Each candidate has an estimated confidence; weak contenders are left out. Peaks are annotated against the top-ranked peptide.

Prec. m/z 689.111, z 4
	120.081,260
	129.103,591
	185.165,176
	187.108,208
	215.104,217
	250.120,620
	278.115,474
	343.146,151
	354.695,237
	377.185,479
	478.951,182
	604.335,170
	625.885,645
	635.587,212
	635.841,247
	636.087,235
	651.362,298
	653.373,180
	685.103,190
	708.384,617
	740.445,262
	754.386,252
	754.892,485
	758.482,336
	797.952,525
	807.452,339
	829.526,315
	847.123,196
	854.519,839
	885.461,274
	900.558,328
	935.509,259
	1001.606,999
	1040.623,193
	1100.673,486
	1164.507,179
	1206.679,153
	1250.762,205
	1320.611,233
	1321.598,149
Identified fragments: 120.08 imm. F; 187.11 a2; 215.10 b2; 354.70 y6++; 635.59 y23++++; 635.84 y23++++ isotope; 636.09 y23++++ 2nd isotope; 651.36 y5; 653.37 y12++; 708.38 y6; 807.45 y7; 847.12 y23+++; 885.46 y24+++; 935.51 y8; 1164.51 b10; 1206.68 y11; 1320.61 b12
Match: VDFEDVRGMDGVKVATVQVGPHELR (highly likely)
Modified residues: none | Elemental formula: C119H193N35O38S | Calculated mass: 2752.3966 Da | Share of listed intensity explained: 32% | Backbone bonds with an ion: 10 of 24 | Source protein: NADH:ubiquinone oxidoreductase (C3Y92_00840, A0A4V0YQC9) | Precursor neutral mass: 2752.415 Da | Order taken from the database: F3-D10, G11-V12, A15-V17, P21-R25
Likely co-fragmented peptide: NYVTAAGQITVLK (2+), giving 278.12 b2; 377.19 b3; 758.48 y7; 900.56 y9; 1001.61 y10; 1100.67 y11

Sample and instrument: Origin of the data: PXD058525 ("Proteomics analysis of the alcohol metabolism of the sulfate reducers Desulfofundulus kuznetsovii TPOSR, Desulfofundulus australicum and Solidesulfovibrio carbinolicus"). Experimental condition: material: cells; genotype: wild type; treatment: electron donor: ethanol; dose: 20 mM; medium: sulfate basal medium with cobalt and vitamin B12; time: mid-exponential phase. Cleavage enzyme: trypsin. The mass spectrometer used was Orbitrap Exploris 480, with HCD as the fragmentation method.